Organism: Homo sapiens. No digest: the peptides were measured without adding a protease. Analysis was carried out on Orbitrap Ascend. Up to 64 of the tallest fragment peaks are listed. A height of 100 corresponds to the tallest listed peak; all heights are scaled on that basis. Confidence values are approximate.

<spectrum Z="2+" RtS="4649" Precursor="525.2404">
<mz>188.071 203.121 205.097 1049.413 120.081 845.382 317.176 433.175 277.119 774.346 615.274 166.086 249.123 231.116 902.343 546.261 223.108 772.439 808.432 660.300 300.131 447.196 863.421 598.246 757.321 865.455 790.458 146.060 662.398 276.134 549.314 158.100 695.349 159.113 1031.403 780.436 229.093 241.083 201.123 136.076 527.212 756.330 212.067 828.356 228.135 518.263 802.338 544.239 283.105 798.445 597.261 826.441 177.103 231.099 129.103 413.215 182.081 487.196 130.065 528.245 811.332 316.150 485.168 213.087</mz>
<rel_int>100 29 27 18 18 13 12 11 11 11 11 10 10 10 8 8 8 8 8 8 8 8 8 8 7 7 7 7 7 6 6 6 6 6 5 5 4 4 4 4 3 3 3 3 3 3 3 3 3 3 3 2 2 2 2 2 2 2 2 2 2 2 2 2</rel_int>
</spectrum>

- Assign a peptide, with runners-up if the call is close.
  MVSDINNAW, 0.99

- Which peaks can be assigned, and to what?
  203.121 [a2] | 205.097 [y1] | 231.116 [b2] | 276.134 [y2] | 300.131 [int(NNA)] | 316.150 [int(SDI)] | 413.215 [int(INNA)] | 433.175 [b4] | 487.196 [y4-NH3] | 518.263 [a5] | 528.245 [b5-H2O] | 546.261 [b5] | 660.300 [b6] | 756.330 [b7-H2O] | 757.321 [b7-NH3] | 774.346 [b7] | 802.338 [y7-NH3] | 828.356 [b8-NH3] | 845.382 [b8]

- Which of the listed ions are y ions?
  y1 and y2.

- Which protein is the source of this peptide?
  Alpha-actinin-1 (ACTN1, P12814), residues 360 to 368.